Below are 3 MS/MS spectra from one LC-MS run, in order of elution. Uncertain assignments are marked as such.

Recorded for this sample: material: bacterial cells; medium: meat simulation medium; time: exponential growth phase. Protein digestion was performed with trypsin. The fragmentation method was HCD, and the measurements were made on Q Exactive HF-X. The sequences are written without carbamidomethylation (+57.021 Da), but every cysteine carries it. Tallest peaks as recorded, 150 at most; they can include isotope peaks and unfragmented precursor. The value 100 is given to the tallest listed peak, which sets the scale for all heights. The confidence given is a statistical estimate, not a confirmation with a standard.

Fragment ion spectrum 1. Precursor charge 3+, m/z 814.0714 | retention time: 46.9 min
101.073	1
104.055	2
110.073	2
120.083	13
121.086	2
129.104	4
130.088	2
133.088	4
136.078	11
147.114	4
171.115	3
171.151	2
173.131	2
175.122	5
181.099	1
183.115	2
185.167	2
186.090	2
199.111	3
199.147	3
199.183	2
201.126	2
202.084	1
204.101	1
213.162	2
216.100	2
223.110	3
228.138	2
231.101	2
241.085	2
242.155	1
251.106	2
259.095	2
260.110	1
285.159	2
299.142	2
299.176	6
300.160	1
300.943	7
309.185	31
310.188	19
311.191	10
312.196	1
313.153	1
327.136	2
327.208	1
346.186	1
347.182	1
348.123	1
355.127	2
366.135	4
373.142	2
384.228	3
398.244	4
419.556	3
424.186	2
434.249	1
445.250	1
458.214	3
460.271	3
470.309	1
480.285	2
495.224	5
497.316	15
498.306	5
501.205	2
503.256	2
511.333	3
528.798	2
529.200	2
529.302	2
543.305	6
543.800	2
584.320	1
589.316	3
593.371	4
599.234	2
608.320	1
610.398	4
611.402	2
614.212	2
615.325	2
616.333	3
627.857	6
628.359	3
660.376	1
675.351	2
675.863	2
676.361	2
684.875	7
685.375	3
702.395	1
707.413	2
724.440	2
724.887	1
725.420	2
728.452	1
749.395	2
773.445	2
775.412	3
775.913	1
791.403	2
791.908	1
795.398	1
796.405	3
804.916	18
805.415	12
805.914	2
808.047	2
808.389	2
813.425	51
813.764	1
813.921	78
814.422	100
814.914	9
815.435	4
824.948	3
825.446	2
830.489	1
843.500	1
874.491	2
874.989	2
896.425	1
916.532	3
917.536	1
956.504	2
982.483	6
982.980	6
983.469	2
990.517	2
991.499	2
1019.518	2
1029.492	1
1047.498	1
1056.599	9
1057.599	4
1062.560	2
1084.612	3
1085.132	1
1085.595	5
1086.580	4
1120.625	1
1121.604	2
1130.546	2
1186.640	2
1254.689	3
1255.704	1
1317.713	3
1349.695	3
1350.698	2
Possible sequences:
1. YSDYYVVTVYTPNSQNELKR isolated at M+1 (90%)
Modified residues: none
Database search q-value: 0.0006
Precursor neutral mass: 2439.192 Da (M+1 peak)
Peak identities: 136.078 imm(Y); 175.122 y1; 1085.595 y9; 366.135 b3; 775.412 y13(2+); 824.948 y14(2+); 1349.695 y11; 223.110 a2; 1186.640 y10; 874.491 y7; 251.106 b2; 1350.698 y11 13C; 825.446 y14(2+) 13C; 529.200 b4; 501.205 a4; 675.351 y11(2+); 348.123 b3-H2O; 775.913 y13(2+) 13C; 724.887 y12(2+); 101.073 imm(Q)

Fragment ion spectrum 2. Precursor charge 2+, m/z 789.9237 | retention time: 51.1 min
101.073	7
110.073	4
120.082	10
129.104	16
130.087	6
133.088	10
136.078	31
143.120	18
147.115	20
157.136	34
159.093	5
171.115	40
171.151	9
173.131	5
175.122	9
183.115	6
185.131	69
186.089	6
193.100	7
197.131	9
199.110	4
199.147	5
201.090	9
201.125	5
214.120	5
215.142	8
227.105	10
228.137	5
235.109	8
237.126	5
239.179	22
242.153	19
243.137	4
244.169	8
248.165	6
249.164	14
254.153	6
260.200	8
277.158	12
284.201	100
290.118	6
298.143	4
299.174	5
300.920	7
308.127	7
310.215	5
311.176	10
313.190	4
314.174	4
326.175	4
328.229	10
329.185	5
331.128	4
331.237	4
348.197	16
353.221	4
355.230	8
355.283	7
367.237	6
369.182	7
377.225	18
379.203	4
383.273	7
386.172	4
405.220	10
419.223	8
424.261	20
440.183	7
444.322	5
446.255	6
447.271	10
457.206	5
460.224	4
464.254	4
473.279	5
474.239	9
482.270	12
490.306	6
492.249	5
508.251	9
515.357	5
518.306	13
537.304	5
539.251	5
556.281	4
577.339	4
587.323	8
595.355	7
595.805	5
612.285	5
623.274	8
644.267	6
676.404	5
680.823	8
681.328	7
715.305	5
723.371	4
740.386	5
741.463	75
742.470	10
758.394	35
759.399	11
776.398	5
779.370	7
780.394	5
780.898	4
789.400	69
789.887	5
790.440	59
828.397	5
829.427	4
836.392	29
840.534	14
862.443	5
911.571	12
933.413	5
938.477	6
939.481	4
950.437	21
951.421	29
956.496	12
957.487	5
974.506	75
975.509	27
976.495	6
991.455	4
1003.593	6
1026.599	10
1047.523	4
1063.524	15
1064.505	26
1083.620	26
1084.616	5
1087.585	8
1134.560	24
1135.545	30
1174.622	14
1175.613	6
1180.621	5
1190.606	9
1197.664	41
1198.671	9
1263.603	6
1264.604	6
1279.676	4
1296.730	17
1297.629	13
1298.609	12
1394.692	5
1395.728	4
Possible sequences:
1. ALGYSIPTW(ox)QDALK (65%)
Precursor neutral mass: 1577.833 Da
Peak identities: 974.506 y8; 185.131 b2; 758.394 y6-H2O; 157.136 a2; 136.078 imm(Y); 975.509 y8 13C; 147.115 y1; 242.153 b3; 377.225 a4; 129.104 y1-H2O; 1174.622 y10; 956.496 y8-H2O; 759.399 y6-H2O 13C; 405.220 b4; 474.239 b5-H2O; 1087.585 y9; 587.323 b6-H2O; 260.200 y2; 101.073 imm(Q); 308.127 int. GYS; 290.118 int. GYS-H2O; 130.087 y1-NH3; 957.487 y8-NH3; 159.093 imm(W); 776.398 y6; 492.249 b5; 331.237 y3; 464.254 a5

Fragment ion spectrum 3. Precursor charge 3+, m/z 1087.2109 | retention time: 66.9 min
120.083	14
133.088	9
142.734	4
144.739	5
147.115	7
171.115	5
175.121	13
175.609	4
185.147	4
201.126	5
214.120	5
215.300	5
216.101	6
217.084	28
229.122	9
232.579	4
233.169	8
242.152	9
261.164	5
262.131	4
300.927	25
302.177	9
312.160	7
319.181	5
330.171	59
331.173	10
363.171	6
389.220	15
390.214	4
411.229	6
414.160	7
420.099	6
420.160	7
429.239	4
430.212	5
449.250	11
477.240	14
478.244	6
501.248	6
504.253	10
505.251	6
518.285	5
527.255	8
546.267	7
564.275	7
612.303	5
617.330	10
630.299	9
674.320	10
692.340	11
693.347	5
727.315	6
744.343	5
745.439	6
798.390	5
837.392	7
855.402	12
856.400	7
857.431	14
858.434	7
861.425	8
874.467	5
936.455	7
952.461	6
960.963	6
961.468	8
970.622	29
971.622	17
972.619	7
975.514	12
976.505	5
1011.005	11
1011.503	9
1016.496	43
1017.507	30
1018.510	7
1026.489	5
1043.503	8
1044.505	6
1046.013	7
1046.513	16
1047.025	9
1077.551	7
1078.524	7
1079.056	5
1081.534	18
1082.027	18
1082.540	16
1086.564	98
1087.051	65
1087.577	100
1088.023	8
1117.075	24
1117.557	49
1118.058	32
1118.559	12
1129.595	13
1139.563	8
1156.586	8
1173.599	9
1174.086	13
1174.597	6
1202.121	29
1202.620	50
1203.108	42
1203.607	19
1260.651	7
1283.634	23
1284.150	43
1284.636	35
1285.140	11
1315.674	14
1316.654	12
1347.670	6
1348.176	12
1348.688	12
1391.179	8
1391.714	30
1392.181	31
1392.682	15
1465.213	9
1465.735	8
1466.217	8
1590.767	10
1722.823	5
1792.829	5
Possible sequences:
1. TDLFSQYGIAAAVQAMENSGLDTEKIDVDR isolated at M+2 (99%)
Modified residues: none
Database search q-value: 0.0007
Protein match: 3-oxoacyl-[acyl-carrier-protein] synthase 2 (fabF, A0A2R7ZZI3)
Precursor neutral mass: 3258.611 Da (M+2 peak)
Peak identities: 330.171 b3; 1202.620 y23(2+) 13C; 1202.121 y23(2+); 217.084 b2; 1283.634 y24(2+); 1081.534 y20(2+); 1082.027 y20(2+) 13C; 1046.513 y19(2+) 13C; 389.220 y3; 477.240 b4; 857.431 y7-NH3; 120.083 imm(F); 175.121 y1; 975.514 y8; 855.402 b7; 692.340 b6; 674.320 b6-H2O; 1590.767 y14; 504.253 y4; 617.330 y5; 331.173 b3 13C; 242.152 int. GIA; 302.177 a3; 1173.599 y22(2+); 1465.735 b14; 861.425 y15(2+); 961.468 y17(2+) 13C; 1391.179 y26(2+); 546.267 b5-H2O; 858.434 y7-NH3 13C; 564.275 b5; 1260.651 y11; 1078.524 b10-H2O; 837.392 b7-H2O; 1046.013 y19(2+); 312.160 b3-H2O; 856.400 b7 13C; 745.439 y6; 363.171 int. FSQ; 1347.670 y12; 478.244 b4 13C; 960.963 y17(2+); 952.461 y17-NH3(2+); 693.347 b6 13C; 874.467 y7; 1792.829 y16; 430.212 int. VQAM; 214.120 int. AAA